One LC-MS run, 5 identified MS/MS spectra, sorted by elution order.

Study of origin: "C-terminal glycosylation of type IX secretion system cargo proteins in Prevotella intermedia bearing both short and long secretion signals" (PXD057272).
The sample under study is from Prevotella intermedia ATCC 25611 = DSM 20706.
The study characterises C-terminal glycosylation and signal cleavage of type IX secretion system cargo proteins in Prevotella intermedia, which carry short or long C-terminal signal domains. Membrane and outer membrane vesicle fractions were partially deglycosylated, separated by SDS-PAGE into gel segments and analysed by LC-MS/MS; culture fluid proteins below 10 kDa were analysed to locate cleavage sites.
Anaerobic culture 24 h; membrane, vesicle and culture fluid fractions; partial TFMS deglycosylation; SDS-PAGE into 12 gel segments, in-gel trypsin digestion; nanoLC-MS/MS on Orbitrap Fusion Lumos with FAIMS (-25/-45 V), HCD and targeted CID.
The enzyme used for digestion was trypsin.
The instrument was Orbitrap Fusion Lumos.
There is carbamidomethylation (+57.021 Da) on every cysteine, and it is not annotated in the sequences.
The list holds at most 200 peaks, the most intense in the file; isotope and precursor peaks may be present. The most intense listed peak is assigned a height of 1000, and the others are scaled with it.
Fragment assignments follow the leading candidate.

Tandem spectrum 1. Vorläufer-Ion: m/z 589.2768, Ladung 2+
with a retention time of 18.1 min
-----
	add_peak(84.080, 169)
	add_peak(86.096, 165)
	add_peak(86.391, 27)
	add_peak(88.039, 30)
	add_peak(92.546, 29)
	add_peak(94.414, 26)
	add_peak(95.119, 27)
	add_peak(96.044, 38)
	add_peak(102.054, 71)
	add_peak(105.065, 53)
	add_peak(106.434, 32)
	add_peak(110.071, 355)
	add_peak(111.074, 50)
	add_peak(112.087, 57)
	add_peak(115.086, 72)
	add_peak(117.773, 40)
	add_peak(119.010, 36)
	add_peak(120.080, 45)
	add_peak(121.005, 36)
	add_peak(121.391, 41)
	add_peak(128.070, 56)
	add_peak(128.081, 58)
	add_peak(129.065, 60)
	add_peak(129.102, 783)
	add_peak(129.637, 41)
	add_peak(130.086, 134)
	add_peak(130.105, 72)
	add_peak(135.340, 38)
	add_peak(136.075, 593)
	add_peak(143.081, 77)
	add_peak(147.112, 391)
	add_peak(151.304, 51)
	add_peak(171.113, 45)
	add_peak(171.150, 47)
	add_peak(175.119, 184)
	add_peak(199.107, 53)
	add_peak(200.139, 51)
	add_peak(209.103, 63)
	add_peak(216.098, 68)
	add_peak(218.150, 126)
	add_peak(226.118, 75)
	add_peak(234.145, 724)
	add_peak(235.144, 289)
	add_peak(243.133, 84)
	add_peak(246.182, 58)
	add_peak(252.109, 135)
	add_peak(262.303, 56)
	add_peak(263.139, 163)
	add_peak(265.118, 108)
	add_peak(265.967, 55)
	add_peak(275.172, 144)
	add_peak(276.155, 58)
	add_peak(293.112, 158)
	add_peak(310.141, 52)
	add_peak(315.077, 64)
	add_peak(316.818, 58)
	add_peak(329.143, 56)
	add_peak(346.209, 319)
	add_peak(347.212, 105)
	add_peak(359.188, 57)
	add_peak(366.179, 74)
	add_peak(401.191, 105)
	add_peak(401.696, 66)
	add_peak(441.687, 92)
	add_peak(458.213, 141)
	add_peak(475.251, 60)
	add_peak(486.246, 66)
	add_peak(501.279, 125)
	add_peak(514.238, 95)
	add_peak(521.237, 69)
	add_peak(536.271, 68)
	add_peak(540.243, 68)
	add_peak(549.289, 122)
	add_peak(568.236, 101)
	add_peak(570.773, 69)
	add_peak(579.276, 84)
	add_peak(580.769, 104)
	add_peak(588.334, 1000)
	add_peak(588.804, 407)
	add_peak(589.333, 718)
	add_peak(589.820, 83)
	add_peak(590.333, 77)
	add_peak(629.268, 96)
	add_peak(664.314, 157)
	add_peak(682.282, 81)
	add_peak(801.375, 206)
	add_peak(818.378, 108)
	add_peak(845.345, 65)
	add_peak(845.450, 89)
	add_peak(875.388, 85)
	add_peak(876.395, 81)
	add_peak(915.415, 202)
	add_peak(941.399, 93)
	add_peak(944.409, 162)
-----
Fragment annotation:
129.102 y1-H2O
234.145 y2
136.075 Imm-Y
147.112 y1
110.071 Imm-H
235.144 a2
801.375 y7
915.415 y8
84.080 Imm-K-NH3
86.096 Imm-L/I
263.139 b2
944.409 b8
664.314 y6
458.213 y8 2+
252.109 internal NH
130.086 y1-NH3
549.289 y5
401.191 y7 2+
580.769 precursor-NH3 2+
629.268 b5
514.238 b4
366.179 internal HDL
130.105 y1-H2O 13C
486.246 a4
401.696 y7 2+ 13C
111.074 Imm-H 13C
88.039 Imm-D
Call: VYNHDLSDSK (secure)
Elemental formula: C50H76N14O19; Precursor mass error: -1.8 ppm; Bonds covered: 6 of 9; Observed mass: 1176.539 Da

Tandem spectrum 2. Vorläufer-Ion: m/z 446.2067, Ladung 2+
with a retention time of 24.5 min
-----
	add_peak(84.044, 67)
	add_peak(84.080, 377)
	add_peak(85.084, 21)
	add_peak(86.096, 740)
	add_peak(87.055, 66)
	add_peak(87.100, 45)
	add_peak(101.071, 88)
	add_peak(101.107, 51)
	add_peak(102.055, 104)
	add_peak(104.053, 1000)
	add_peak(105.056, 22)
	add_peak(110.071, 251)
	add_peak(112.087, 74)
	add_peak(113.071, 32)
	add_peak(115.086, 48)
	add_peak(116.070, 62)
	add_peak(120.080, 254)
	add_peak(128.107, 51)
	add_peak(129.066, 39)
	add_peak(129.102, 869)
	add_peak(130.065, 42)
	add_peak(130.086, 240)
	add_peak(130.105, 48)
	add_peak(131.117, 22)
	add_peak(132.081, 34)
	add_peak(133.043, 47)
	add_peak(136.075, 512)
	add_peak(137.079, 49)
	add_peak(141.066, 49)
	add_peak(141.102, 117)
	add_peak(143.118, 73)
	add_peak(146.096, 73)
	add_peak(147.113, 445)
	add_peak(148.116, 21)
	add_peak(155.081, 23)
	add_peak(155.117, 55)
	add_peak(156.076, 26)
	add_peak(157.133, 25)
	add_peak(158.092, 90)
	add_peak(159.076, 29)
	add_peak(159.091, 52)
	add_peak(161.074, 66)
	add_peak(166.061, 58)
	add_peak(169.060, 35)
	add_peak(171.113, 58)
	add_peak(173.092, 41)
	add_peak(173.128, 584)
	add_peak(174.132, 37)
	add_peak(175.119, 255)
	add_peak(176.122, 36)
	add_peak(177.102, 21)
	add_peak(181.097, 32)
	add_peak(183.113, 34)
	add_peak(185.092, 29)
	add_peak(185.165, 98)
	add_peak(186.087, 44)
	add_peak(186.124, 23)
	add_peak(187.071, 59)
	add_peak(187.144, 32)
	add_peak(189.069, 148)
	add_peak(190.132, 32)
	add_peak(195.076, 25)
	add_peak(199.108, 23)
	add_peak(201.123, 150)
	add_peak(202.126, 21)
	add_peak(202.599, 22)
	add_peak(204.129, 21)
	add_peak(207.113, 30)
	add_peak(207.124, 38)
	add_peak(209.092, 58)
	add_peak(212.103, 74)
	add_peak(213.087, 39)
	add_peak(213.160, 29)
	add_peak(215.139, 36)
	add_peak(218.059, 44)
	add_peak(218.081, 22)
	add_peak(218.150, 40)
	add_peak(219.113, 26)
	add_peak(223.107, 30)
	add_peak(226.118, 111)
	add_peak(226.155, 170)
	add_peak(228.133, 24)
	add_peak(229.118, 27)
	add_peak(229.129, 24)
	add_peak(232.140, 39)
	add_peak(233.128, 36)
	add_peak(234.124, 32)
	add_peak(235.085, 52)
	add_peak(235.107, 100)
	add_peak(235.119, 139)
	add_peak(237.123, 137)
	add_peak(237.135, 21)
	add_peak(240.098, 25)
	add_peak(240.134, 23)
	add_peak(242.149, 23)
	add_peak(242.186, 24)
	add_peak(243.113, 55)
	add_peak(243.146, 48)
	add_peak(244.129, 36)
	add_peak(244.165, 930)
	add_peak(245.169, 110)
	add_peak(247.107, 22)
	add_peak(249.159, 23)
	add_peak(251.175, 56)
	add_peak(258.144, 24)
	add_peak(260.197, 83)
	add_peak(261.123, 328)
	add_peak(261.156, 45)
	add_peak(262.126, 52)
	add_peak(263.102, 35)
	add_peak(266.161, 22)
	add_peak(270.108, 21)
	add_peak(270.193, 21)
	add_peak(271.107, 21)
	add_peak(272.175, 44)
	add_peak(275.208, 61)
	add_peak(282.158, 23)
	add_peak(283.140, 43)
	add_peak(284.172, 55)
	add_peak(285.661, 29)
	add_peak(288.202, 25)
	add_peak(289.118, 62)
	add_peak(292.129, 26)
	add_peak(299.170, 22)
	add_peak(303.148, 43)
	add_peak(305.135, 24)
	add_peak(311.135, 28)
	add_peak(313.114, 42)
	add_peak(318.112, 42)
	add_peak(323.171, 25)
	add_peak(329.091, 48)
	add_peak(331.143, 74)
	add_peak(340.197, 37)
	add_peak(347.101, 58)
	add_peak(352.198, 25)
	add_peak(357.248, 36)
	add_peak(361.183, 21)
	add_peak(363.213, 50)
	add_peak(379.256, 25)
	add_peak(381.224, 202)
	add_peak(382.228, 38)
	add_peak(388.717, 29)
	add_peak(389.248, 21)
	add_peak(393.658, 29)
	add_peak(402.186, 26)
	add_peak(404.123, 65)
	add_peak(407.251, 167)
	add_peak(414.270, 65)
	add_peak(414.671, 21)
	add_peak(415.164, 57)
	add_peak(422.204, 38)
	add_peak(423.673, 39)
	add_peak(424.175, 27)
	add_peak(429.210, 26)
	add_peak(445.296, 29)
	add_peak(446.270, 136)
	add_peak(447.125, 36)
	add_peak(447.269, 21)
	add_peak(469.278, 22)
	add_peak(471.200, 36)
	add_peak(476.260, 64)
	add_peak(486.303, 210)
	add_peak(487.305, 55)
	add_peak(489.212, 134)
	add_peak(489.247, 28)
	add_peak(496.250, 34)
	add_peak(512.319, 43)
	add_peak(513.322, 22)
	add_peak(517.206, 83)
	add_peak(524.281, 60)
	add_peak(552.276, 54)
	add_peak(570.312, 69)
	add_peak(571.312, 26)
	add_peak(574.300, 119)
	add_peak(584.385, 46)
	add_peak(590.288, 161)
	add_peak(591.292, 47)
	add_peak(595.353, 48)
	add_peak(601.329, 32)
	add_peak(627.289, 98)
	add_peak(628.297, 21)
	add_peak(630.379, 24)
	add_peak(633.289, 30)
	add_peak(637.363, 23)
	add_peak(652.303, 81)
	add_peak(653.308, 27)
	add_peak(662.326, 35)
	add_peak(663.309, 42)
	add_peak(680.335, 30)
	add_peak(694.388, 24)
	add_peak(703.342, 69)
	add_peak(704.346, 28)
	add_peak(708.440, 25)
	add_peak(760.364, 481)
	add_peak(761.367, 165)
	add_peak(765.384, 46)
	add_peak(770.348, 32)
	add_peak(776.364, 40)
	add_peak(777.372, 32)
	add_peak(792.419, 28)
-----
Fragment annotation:
104.053 Imm-M
244.165 y2
129.102 y1-H2O
86.096 Imm-L/I
760.364 y7
147.113 y1
84.080 Imm-K-NH3
130.086 y1-NH3
226.155 y2-H2O
761.367 y7 13C
189.069 b2
574.300 y5
245.169 y2 13C
102.055 Imm-E
331.143 internal CGL
703.342 y6
84.044 Imm-E-H2O
161.074 a2
414.270 y4
404.123 internal GECG
347.101 internal GEC
101.107 Imm-K
329.091 internal GEC-H2O
130.105 y1-H2O 13C
133.043 Imm-C(cam)
87.100 Imm-L/I 13C
318.112 b3
357.248 y3
704.346 y6 13C
105.056 Imm-M 13C
148.116 y1 13C
85.084 Imm-K-NH3 13C
Call: MGECGLPK (secure)
Elemental formula: C36H62N10O12S2; Precursor mass error: -0.2 ppm; Bonds covered: 7 of 7; Protein match: DNA-directed RNA polymerase subunit beta' (rpoC, A0A2G9IHY2); Position in protein: 386-393; Protein's organism: Prevotella intermedia; Observed mass: 890.399 Da

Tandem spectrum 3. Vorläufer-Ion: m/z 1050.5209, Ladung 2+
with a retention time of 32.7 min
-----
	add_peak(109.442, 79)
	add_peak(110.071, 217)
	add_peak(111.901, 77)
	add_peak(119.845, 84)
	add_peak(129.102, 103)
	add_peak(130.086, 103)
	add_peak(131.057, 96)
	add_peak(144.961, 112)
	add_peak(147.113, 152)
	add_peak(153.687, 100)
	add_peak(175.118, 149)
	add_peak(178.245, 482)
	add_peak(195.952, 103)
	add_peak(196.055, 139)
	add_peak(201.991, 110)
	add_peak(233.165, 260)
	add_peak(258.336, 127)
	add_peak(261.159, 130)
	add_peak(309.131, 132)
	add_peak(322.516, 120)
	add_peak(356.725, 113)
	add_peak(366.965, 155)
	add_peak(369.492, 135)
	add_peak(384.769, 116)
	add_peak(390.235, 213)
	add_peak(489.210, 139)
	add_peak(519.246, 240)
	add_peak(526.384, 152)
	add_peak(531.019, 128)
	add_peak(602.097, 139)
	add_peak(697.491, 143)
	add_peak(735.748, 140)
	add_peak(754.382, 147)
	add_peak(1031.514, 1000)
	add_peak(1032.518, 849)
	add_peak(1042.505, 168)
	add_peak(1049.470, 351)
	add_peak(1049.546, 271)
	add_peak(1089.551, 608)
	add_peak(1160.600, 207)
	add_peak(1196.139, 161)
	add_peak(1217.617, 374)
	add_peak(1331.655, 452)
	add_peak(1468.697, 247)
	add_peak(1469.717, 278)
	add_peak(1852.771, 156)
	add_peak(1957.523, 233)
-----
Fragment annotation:
1089.551 y10
1331.655 y13
1217.617 y12
233.165 a2
1468.697 y14
519.246 b4
110.071 Imm-H
1160.600 y11
175.118 y1
754.382 b14-NH3 2+
309.131 internal HNG
261.159 b2
Call: FIEELHNGAPTTITNTGER (probable)
Elemental formula: C90H142N26O32; Precursor mass error: -0.5 ppm; Bonds covered: 8 of 18; Protein match: Uncharacterized protein (CUB97_09345, A0A2M8MB78); Position in protein: 504-522; Protein's organism: Prevotella intermedia; Observed mass: 2099.027 Da

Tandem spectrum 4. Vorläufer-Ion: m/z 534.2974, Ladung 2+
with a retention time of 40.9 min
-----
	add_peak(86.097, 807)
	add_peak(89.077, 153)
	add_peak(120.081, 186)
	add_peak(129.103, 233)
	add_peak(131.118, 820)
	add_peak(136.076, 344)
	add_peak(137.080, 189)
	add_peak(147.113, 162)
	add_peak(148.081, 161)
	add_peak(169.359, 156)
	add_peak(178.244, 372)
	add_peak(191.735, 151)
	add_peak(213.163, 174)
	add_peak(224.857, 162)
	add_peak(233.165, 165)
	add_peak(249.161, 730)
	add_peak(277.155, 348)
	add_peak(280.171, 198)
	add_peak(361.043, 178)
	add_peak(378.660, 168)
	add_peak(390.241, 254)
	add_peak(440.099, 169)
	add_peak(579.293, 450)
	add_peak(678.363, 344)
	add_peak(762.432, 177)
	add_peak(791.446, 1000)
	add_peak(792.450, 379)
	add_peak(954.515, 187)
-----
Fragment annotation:
791.446 y7
86.097 Imm-L/I
249.161 a2
579.293 y5
792.450 y7 13C
277.155 b2
136.076 Imm-Y
678.363 y6
390.241 b3
129.103 y1-H2O
954.515 y8
120.081 Imm-F
213.163 internal LV
147.113 y1
Call: LYLVGNFNK (secure)
Elemental formula: C51H78N12O13; Precursor mass error: -0.8 ppm; Bonds covered: 5 of 8; Observed mass: 1066.580 Da

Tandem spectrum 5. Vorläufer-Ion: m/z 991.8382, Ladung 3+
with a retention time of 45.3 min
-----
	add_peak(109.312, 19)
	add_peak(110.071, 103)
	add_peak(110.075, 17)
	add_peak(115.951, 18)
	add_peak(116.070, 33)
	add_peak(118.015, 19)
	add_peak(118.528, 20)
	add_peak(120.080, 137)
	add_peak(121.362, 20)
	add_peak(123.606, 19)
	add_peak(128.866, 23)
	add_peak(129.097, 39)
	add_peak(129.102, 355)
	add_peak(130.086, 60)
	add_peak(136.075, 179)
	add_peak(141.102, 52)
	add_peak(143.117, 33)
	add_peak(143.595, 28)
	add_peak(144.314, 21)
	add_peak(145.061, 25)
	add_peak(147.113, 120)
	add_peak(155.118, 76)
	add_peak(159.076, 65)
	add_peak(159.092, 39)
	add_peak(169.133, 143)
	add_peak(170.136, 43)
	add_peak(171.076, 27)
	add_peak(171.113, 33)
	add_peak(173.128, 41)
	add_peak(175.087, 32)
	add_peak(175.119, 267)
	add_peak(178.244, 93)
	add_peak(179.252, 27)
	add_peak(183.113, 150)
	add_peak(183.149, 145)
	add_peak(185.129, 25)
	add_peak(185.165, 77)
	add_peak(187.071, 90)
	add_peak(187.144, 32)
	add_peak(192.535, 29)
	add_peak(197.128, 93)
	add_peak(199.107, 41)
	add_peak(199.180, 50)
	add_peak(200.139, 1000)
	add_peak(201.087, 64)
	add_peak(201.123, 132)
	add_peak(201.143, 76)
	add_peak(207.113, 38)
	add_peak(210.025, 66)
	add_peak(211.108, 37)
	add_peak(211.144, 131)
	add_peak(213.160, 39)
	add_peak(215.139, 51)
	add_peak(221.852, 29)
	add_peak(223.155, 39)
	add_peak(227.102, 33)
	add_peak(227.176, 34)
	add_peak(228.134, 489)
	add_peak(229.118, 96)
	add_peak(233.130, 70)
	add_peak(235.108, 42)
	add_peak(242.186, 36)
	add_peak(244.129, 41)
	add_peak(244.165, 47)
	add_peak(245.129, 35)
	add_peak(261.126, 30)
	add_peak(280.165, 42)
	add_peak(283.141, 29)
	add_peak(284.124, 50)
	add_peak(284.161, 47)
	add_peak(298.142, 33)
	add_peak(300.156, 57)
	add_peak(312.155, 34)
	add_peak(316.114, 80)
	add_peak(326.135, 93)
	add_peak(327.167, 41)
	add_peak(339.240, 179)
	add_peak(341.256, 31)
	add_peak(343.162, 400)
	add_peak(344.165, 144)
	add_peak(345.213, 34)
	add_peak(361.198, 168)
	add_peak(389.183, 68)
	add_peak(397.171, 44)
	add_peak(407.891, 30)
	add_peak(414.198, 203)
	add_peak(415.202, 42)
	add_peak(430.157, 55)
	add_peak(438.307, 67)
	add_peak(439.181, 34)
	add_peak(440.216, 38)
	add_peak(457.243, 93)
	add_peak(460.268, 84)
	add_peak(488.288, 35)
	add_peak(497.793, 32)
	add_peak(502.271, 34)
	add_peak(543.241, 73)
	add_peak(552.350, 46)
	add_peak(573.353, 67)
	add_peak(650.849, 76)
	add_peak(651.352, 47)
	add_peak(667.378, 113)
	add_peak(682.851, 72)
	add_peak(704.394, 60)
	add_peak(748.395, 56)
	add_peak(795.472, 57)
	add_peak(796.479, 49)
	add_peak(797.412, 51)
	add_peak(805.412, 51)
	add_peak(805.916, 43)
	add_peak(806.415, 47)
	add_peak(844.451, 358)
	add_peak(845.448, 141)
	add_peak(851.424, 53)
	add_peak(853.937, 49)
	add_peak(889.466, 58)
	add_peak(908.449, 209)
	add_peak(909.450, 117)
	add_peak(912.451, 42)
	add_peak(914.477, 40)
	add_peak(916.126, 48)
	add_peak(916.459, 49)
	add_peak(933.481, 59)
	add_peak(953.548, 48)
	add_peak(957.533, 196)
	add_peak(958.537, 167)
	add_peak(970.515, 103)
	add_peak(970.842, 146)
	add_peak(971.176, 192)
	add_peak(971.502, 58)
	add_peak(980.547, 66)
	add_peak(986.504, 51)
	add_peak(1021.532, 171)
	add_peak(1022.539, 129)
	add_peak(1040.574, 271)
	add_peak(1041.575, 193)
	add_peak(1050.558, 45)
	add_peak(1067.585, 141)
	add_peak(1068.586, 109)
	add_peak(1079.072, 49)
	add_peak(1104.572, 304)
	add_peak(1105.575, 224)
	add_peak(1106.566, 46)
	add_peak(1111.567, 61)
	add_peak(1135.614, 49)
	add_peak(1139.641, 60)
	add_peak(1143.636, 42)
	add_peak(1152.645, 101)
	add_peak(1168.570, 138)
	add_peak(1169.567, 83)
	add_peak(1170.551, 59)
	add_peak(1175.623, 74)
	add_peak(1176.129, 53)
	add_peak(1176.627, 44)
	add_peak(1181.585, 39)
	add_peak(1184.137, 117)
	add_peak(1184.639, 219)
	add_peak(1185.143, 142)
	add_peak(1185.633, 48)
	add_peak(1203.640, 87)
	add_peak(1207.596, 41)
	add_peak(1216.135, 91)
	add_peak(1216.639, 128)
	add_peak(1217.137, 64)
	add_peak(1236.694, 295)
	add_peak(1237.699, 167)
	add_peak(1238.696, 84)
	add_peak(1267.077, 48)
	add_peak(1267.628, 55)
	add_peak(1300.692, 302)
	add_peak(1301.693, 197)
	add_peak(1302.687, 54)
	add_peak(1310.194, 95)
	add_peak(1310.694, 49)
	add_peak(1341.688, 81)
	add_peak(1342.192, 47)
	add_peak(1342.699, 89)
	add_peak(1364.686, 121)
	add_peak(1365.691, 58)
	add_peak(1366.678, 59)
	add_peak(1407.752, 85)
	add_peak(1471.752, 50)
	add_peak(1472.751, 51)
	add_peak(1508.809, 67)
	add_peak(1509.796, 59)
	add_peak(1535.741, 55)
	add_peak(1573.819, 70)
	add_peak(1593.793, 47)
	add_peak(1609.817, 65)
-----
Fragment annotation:
200.139 a2
228.134 b2
343.162 b3
844.451 y7-CH4SO
1104.572 y9-CH4SO
1300.692 y11-CH4SO
175.119 y1
1105.575 y9-CH4SO 13C
1184.639 y21-CH4SO 2+ 13C
908.449 y7
414.198 b4
1301.693 y11-CH4SO 13C
957.533 y8-CH4SO
339.240 internal PIK
1021.532 y8
361.198 y2
958.537 y8-CH4SO 13C
344.165 internal PVM[+15.9949]
1185.143 y21-CH4SO 2+ 13C2
845.448 y7-CH4SO 13C
1168.570 y9
1022.539 y8 13C
1216.639 y21 2+ 13C
1364.686 y11
909.450 y7 13C
1184.137 y21-CH4SO 2+
667.378 internal PIKVND
326.135 b3-NH3
457.243 internal KVND
1216.135 y21 2+
1203.640 y10-CH4SO
460.268 y3
1169.567 y9 13C
316.114 internal DAE
201.143 a2 13C
650.849 y11-CH4SO 2+
543.241 b5
682.851 y11 2+
438.307 internal PIKV
573.353 y4
980.547 b9
1609.817 b15
1217.137 y21 2+ 13C2
704.394 y5
1365.691 y11 13C
300.156 internal IDA
748.395 b14 2+
1535.741 y13
1267.628 y10
1302.687 y11-CH4SO 13C2
851.424 y6
805.412 b15 2+
1472.751 y13-CH4SO 13C
1471.752 y13-CH4SO
853.937 b16 2+
916.459 y24 3+ 13C
916.126 y24 3+
806.415 b15 2+ 13C2
651.352 y11-CH4SO 2+ 13C
552.350 internal PIKVN
397.171 b4-NH3
805.916 b15 2+ 13C
415.202 b4 13C
159.092 Imm-W
211.108 b2-NH3
298.142 internal AEP
341.256 internal IKV
Call: NIDAEPIKVNDKTGNPVM[+15.9949]IGM[+15.9949]MLVWR (probable); else NIDAEPIKVNDKTGNPVM[+15.9949]IGMM[+15.9949]LVWR (outside chance)
The fragments leave the site open.
Elemental formula: C129H213N35O39S3; Precursor mass error: +0.2 ppm; Bonds covered: 18 of 25; Observed mass: 2972.493 Da